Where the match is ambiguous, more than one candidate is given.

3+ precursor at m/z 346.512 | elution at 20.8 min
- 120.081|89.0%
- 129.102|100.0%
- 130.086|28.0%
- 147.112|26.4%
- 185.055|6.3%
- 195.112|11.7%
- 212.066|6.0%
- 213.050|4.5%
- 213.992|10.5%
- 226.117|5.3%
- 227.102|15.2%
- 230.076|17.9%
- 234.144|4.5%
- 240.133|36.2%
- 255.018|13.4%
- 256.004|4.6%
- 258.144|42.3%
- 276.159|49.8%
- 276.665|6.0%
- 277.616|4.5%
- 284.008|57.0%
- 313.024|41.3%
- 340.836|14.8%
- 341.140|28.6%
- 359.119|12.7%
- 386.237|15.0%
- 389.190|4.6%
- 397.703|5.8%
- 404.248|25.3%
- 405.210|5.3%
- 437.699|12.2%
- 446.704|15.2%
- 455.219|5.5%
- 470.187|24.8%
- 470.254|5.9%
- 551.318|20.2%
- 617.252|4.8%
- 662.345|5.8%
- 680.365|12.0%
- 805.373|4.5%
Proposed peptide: KDNEFKEK, firm, 99%
Explained intensity: 73%
Backbone bonds with an ion: 7 of 7
Source protein: Nuclear pore complex protein Nup50 (NUP50, Q9UKX7)
Precursor neutral mass: 1036.514 Da
Order not shown by the fragments: none
Fragment assignments: {"imm(F)": 120.081, "y1-H2O": 129.102, "y1-NH3": 130.086, "y1": 147.112, "b2-H2O": 226.117, "b2-NH3": 227.102, "internal-DN": 230.076, "y2-H2O": 258.144, "y2": 276.159, "precursor-NH3^3": 340.836, "b3-NH3": 341.140, "internal-DNE": 359.119, "y3-H2O": 386.237, "y6-NH3^2": 389.190, "y6^2": 397.703, "y3": 404.248, "internal-EFK": 405.210, "b7-NH3^2": 437.699, "y7-NH3^2": 446.704, "y7^2": 455.219, "b4-NH3": 470.187, "y4": 551.318, "b5-NH3": 617.252, "y5-H2O": 662.345, "y5": 680.365}

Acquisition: The sample was sourced from Homo sapiens. Digestion was done with trypsin. Ions fragmented via HCD.